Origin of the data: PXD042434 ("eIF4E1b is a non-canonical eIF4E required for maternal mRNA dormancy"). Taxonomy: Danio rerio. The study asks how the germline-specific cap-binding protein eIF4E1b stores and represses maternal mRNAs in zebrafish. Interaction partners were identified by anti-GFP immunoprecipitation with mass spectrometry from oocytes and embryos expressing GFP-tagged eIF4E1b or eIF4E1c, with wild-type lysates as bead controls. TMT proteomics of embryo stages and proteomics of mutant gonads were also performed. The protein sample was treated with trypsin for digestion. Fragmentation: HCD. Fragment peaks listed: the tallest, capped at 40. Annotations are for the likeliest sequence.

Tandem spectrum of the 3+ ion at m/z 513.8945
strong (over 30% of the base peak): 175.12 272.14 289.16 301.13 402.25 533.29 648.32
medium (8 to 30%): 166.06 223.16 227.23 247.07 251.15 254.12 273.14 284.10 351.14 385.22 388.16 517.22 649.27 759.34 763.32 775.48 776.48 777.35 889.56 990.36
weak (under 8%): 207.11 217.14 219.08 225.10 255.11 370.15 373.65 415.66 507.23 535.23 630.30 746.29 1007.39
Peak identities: 648.32 y5 | 402.25 y3 | 533.29 y4 | 301.13 b2 | 289.16 y2 | 175.12 y1 | 272.14 y2-NH3 | 388.16 b3 | 763.32 b6 | 273.14 a2 | 517.22 b4-H2O | 990.36 b8-NH3 | 385.22 y3-NH3 | 777.35 y6 | 247.07 int DM | 759.34 y6-H2O | 746.29 b6-NH3 | 219.08 int DM-CO | 535.23 b4 | 225.10 int HS | 507.23 a4 | 1007.39 b8 | 630.30 y5-H2O | 373.65 b6-NH3^2 | 370.15 b3-H2O
ID: YHSFNNEDMINR
P(correct): 0.99
Could also be: none close
Formula: C65H94N20O22S | Error: +2.9 ppm | Cleavages seen: 9 of 11 | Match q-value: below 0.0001 | Order taken from the database: Y1-H2